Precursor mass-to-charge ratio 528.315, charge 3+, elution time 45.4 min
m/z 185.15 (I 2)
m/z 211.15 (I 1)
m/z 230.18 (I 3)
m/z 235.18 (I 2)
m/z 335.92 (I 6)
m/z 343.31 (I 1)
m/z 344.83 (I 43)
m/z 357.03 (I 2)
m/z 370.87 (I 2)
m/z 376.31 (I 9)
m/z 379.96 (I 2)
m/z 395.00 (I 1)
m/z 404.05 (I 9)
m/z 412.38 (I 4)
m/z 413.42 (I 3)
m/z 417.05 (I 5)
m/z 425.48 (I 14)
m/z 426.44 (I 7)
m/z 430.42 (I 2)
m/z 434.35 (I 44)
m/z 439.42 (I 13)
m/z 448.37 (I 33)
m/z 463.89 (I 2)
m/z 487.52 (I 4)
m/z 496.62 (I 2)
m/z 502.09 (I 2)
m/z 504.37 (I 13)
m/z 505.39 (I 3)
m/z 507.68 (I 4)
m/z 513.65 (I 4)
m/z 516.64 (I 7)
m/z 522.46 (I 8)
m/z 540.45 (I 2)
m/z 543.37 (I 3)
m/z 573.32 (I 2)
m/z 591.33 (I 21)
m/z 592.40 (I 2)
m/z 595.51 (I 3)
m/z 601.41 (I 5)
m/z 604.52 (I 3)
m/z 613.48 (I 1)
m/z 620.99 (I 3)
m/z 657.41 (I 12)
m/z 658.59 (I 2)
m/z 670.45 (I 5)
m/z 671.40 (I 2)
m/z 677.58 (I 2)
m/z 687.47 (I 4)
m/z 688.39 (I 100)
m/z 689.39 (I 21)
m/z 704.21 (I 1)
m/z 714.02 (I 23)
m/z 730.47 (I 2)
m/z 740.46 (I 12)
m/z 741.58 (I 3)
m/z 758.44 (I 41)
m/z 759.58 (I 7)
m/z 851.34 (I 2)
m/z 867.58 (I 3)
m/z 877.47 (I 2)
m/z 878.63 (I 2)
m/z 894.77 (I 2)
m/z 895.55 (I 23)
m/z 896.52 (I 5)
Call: (+229.16)-LSINTHPSQK(+229.16) (confidence 90%)
Mods: a TMT 6/10/11-plex tag on the N-terminus and a TMT 6/10/11-plex tag on K10
Intensity explained: 67%
Backbone bonds with an ion: 9 of 9
Measured neutral mass: 1581.923 Da
Annotation:
y4^2	344.83
y1	376.31
b2	430.42
b6-H2O^2	439.42
b6^2	448.37
y2	504.37
y2+i	505.39
b8^2	540.45
b3	543.37
y3-H2O	573.32
y3	591.33
y3+i	592.40
b9^2	604.52
y9^2	620.99
b4	657.41
b4+i	658.59
y4-H2O	670.45
y4-H2O+i	671.40
y4	688.39
y4+i	689.39
b5-H2O	740.46
b5-H2O+i	741.58
b5	758.44
b5+i	759.58
b6-H2O	877.47
b6-H2O+i	878.63
b6	895.55
b6+i	896.52

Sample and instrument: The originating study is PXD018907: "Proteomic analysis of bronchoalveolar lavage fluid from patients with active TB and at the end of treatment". This one is from Homo sapiens. Recorded for this sample: material: bronchoalveolar lavage fluid supernatant; mixed groups: active TB pretreatment and end of treatment in one TMT set; extract: albumin and IgG depleted, C18 StageTip fractionated peptides; fraction: fraction 6. Cleavage enzyme: trypsin. Spectra were acquired by CID fragmentation; the instrument was Orbitrap Fusion Lumos. Low-resolution MS/MS; allow 0.5 m/z on fragment masses.